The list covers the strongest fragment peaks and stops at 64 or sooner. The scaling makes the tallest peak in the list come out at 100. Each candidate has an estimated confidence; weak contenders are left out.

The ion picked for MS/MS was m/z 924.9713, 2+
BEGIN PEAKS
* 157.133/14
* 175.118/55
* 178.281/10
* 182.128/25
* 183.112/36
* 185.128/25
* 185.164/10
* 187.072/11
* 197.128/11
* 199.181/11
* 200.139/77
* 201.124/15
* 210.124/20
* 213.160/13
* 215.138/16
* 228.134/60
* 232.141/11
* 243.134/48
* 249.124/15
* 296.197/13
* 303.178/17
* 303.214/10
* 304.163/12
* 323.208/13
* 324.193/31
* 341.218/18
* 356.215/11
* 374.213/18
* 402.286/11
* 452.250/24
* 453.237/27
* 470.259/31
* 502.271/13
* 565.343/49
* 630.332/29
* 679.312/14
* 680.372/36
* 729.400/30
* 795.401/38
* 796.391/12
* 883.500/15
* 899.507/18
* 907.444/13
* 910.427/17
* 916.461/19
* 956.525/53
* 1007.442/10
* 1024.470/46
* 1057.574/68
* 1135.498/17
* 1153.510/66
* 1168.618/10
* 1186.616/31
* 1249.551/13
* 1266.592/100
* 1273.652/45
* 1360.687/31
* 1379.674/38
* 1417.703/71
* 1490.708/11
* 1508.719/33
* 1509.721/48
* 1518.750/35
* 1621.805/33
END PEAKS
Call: QVIEILENDDDYVKR
ID confidence: 99%
Competing matches: none
Modifications: none
Formula: C80H129N21O29
Theoretical neutral mass: 1847.9265 Da
Intensity explained: 58%
Neutral mass: 1847.928 Da
Ion assignments: 175.118 y1, 185.164 int VI-28, 200.139 a2, 210.124 b2-18, 213.160 int VI, 215.138 int IE-28, 228.134 b2, 243.134 int IE, 303.214 y2, 323.208 b3-18, 324.193 b3-17, 341.218 b3, 356.215 int IEI, 402.286 y3, 452.250 b4-18, 453.237 b4-17, 470.259 b4, 565.343 y4, 680.372 y5, 795.401 y6, 910.427 y7, 916.461 p-17(2+), 1007.442 y8-17, 1024.470 y8, 1135.498 y9-18, 1153.510 y9, 1266.592 y10, 1379.674 y11, 1490.708 y12-18, 1508.719 y12, 1509.721 y12 13C, 1621.805 y13

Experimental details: enzyme=trypsin. For these measurements the instrument was Orbitrap Fusion Lumos.